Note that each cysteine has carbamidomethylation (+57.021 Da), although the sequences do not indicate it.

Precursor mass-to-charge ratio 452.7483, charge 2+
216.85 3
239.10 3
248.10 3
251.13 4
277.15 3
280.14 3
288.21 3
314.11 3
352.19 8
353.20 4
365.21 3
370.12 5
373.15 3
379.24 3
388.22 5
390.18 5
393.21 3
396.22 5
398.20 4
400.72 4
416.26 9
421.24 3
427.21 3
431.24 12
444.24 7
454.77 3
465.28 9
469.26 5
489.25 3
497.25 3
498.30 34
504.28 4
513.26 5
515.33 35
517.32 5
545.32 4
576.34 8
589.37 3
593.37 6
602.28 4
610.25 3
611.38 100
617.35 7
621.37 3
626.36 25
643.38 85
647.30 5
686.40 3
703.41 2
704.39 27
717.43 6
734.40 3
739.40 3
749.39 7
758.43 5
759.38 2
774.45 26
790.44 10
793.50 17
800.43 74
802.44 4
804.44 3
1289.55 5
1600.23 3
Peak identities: y2+ +LR at 288.21; y3+ +Q at 416.26; y4+ +V at 515.33; y5+ +Q at 643.38; y6+ +F at 790.44; b3+ +NFQ at 390.18; b4+ +V at 489.25; y4-NH3+ at 498.30; y5-NH3+ at 626.36; b3-NH3+ at 373.15; parent-NH3++ at 444.24
Match: NFQVQLR
P(correct): 99%
Modified residues: none | Elemental formula: C40H65N13O11 | Theoretical neutral mass: 903.4926 Da | Mass error: -11.7 ppm | Matched intensity: 33% | Cleavages seen: 5 of 6 | Organism: Periconia digitata | Neutral mass: 903.482 Da | Residues the ladder does not order: L6-R7

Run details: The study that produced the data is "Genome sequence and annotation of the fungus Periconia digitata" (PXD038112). Sample organism: Periconia digitata. Conditions of this sample: strain: Y3 (CNCM I-4278); material: mycelium. The proteins were cleaved with trypsin. The data come from timsTOF Pro.